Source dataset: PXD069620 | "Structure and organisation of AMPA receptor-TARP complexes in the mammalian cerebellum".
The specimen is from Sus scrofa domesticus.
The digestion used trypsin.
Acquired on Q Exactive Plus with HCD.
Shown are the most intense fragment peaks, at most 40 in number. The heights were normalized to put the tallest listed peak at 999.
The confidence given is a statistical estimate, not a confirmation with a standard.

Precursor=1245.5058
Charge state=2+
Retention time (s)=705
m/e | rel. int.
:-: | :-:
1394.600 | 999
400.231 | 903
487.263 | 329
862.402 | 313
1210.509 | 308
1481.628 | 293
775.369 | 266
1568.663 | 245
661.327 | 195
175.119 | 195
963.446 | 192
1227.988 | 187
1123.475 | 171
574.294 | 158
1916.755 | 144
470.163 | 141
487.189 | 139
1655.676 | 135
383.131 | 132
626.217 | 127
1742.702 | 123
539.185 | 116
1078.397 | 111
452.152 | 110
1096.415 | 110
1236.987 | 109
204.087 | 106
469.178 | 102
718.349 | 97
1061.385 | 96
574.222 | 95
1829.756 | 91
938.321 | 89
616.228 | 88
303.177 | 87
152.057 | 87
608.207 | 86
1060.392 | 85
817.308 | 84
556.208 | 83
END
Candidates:
1) GGGGGNSSSSSSSSPSSC[+57.0215]TSGGSSSPGAR, near certain
Monoisotopic mass: 2488.9957 Da | Precursor mass error: +0.5 ppm | Matched intensity: 81% | Organism: Sus scrofa
Peak annotations: y1 +R (175.12); y3 +GA (303.18); y4 +P (400.23); y5 +S (487.26); y6 +S (574.29); y7 +S (661.33); y8 +G (718.35); y9 +G (775.37); y10 +S (862.40); y11 +T (963.45); y12 +C[+57.0215] (1123.48); y13 +S (1210.51); y15 +PS (1394.60); y16 +S (1481.63); y17 +S (1568.66); y18 +S (1655.68); y20 +SS (1829.76); b7 (487.19); b8 +S (574.22); b14 (1096.42); b6-NH3 (383.13); b7-H2O (469.18); b7-NH3 (470.16); b8-H2O (556.21); b11-H2O (817.31); b14-H2O (1078.40); parent-NH3 2+ (1236.99)